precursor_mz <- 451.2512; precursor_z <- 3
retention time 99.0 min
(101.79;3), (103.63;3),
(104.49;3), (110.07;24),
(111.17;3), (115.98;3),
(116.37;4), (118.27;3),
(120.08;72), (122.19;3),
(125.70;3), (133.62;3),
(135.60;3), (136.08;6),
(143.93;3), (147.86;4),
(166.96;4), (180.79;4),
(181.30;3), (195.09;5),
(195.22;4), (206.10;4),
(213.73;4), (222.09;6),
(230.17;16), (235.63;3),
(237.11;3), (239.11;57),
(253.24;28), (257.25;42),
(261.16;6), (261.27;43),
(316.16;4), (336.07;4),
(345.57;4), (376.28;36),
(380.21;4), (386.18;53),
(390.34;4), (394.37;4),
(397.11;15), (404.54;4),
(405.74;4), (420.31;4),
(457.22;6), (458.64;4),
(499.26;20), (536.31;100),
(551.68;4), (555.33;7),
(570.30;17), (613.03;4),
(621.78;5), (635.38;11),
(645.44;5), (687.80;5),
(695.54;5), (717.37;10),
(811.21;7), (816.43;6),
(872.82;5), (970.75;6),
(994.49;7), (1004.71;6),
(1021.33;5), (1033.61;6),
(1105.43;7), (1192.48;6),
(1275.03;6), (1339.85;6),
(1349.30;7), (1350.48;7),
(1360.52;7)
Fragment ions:
m/z 376.28: y1
m/z 536.31: y2
m/z 635.38: y3
m/z 239.11: b2
m/z 386.18: b3
m/z 499.26: b4
m/z 570.30: b5
m/z 717.37: b6
m/z 816.43: b7
m/z 261.16: internal-FI
m/z 110.07: imm. H
m/z 120.08: imm. F
m/z 230.17: whole tag
Best hit: THFIAFVC(cam)K(tmt) (0.99)
Modifications: carbamidomethylation on C8 and a TMT 6/10/11-plex tag on K9
Chemical formula: C61[13C]4H99N14[15N]O14S
Calculated monoisotopic mass: 1350.7321 Da
Precursor error: -0.3 ppm
Bond coverage: 7 of 8
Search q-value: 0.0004
Source protein: ubiquitinyl hydrolase 1 (MGAL_10B076172, A0A8B6BPP0)
Species: Mytilus galloprovincialis

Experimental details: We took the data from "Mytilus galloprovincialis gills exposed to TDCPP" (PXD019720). Species sampled: Mytilus galloprovincialis. Protein digestion was performed with trypsin. Instrument: LTQ Orbitrap Elite.